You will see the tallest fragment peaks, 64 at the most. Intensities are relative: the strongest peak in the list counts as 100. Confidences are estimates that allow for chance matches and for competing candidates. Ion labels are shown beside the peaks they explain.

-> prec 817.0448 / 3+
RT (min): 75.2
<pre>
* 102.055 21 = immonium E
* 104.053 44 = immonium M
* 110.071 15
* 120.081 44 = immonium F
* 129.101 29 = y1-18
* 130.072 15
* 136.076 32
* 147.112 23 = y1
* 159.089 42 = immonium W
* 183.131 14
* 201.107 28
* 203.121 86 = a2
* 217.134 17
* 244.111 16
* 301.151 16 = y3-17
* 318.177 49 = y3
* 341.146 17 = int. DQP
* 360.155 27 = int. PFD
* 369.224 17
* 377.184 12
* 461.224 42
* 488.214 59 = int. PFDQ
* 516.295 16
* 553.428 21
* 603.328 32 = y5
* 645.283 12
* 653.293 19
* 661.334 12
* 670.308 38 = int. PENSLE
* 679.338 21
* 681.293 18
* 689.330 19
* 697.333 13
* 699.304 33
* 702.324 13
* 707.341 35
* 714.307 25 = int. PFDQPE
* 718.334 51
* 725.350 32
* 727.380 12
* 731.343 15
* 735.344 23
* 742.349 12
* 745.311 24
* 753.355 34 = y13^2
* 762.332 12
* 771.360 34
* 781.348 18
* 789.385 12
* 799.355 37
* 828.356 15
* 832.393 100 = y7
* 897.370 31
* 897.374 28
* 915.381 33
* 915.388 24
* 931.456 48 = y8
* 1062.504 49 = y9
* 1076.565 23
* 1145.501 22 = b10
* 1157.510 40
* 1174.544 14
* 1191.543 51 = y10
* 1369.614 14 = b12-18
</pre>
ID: MVPFDQPENSLEMVNDWVNGK (confident, 99%)
PTMs: none
Elemental formula: C107H161N27O35S2
Backbone bonds with an ion: 9 of 20
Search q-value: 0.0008
Precursor neutral mass: 2448.113 Da

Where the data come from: Proteolysis: trypsin.